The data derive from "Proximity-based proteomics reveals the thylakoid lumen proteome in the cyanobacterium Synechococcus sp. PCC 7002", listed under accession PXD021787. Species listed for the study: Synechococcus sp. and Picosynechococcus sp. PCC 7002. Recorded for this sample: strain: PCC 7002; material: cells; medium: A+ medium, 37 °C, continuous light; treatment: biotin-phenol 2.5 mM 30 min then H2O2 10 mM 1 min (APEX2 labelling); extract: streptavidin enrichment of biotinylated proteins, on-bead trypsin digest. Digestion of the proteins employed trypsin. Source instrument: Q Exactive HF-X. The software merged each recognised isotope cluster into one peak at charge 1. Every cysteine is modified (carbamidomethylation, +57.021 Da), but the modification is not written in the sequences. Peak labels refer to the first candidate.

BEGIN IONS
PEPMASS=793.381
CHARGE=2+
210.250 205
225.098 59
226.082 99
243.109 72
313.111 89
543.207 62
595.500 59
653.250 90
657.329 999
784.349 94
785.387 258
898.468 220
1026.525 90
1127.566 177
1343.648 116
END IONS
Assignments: 657.329 is y5, 785.387 is y6, 898.468 is y7, 1026.525 is y8, 1127.566 is y9, 1343.648 is y11, 243.109 is b2, 225.098 is b2-H2O, 226.082 is b2-NH3, 313.111 is b3-NH3, 543.207 is b5-NH3, 784.349 is b7-NH3
Shortlist:
1. QNSETQLQPQQER [confident]
Calculated monoisotopic mass: 1584.7492 Da; Intensity explained: 87%; Cleavages seen: 6 of 12; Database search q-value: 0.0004; Protein match: Acetyl-coenzyme A carboxylase carboxyl transferase subunit beta (accD, B1XKV6); Position in protein: 12-24; Neutral mass: 1584.747 Da